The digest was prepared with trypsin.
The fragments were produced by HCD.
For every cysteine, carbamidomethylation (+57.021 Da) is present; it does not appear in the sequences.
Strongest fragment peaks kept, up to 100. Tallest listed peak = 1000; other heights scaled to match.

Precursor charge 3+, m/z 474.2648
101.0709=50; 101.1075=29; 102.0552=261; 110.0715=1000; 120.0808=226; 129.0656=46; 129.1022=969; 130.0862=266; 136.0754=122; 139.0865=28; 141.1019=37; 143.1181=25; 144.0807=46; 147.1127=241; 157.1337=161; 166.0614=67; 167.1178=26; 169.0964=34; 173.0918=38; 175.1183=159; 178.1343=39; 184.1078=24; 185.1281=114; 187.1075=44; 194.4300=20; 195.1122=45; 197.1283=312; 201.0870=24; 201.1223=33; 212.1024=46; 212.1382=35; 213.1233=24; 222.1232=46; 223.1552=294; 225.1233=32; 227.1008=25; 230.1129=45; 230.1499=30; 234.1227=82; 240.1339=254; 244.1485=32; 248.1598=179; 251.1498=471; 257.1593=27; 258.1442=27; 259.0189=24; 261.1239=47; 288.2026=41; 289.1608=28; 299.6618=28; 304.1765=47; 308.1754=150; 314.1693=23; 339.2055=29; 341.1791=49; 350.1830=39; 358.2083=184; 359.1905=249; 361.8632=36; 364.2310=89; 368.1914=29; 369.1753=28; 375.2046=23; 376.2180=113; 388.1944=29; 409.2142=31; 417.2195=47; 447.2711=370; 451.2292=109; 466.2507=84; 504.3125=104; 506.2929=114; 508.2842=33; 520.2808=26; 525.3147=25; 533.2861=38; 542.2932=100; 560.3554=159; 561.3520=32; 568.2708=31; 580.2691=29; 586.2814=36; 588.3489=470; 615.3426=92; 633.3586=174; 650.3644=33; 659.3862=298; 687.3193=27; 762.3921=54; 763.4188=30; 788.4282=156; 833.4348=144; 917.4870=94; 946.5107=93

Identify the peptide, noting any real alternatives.
(pyro)-QLLHLAEEKQTK, probability 0.99

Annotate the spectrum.
101.0709 Imm-Q
101.1075 Imm-K
102.0552 Imm-E
110.0715 Imm-H
129.1022 y1-H2O
130.0862 y1-NH3
147.1127 y1
157.1337 internal LA-CO
173.0918 internal AE-CO
185.1281 internal LA
197.1283 a2
201.0870 internal AE
212.1024 internal QT-H2O
223.1552 internal LH-CO
225.1233 b2
230.1129 internal QT
230.1499 y2-H2O
240.1339 internal EK-H2O
244.1485 y4-NH3++
248.1598 y2
251.1498 internal LH
257.1593 internal KQ
258.1442 internal EK
308.1754 y5-H2O++
314.1693 internal LAE
358.2083 y3-H2O
359.1905 y3-NH3
361.8632 y9+++
364.2310 internal LLH
376.2180 y3
417.2195 y7++
451.2292 internal HLAE
504.3125 y4
533.2861 y9-H2O++
542.2932 y9++
560.3554 a5
588.3489 b5
615.3426 y5-H2O
633.3586 y5
659.3862 b6
762.3921 y6
788.4282 b7
833.4348 y7
946.5107 y8